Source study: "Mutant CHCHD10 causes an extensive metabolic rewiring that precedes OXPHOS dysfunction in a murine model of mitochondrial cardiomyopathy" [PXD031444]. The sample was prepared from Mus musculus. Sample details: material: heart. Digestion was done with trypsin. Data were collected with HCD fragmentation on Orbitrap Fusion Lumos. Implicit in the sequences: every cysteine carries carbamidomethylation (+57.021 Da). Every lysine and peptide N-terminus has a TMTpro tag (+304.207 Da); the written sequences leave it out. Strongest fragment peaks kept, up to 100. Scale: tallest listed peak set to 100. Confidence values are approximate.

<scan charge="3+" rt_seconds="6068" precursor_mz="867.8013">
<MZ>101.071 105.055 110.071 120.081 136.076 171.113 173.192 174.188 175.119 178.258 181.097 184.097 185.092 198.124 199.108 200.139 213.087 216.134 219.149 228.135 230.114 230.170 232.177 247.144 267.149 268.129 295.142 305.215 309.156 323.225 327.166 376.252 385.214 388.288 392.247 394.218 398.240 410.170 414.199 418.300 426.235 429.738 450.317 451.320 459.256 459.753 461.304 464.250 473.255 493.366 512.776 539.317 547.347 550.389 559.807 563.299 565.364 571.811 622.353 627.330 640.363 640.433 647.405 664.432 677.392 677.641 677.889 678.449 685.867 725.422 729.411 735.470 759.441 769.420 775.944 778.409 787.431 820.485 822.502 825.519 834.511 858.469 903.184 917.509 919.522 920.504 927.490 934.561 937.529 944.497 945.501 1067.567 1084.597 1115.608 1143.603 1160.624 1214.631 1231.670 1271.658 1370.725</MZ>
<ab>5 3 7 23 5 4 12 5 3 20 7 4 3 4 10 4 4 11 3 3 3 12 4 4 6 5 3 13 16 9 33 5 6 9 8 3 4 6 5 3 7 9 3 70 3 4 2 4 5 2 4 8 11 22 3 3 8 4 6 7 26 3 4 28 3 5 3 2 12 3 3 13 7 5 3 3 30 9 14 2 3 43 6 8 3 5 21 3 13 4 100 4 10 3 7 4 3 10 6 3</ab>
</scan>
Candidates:
* SFTFASPTQVFFDSANVK (confidence 0.99)
Modifications: only the fixed ones
Calculated mass: 2600.3772 Da
Explained intensity: 70%
Backbone bonds with an ion: 16 of 17
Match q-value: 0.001
Protein: ATP synthase F(1) complex subunit delta, mitochondrial (Atp5f1d, Q9D3D9)
Position in protein: 39-56
Species: Mus musculus
Specificity: one end was not made by the enzyme
Fragment ions: {"b6": 945.50, "y1": 451.32, "b5": 858.47, "internal PTQ": 327.17, "b4": 787.43, "y3": 664.43, "b3": 640.36, "immonium F": 120.08, "y2": 550.39, "b6-H2O": 927.49, "internal PTQ-H2O": 309.16, "y5": 822.50, "intact tag": 305.22, "y6": 937.53, "y4": 735.47, "internal PT": 199.11, "y8": 1231.67, "y7": 1084.60, "b2": 539.32, "a6": 917.51, "b1": 392.25, "internal PT-H2O": 181.10, "a4": 759.44, "internal PTQV": 426.24, "b8": 1143.60, "b3-H2O": 622.35, "internal FF-CO": 267.15, "b9": 1271.66, "internal FFD": 410.17, "immonium Q": 101.07, "y6-NH3": 920.50, "b4-H2O": 769.42, "internal SPTQ": 414.20, "internal QV-CO": 200.14, "internal PT-CO": 171.11, "y7-NH3": 1067.57, "internal VF": 247.14, "y3-NH3": 647.41, "internal QV": 228.14, "internal SP": 185.09, "b10": 1370.73, "internal FF": 295.14, "y6-H2O": 919.52, "internal TQ": 230.11, "y8-NH3": 1214.63, "a8": 1115.61, "internal VF-CO": 219.15}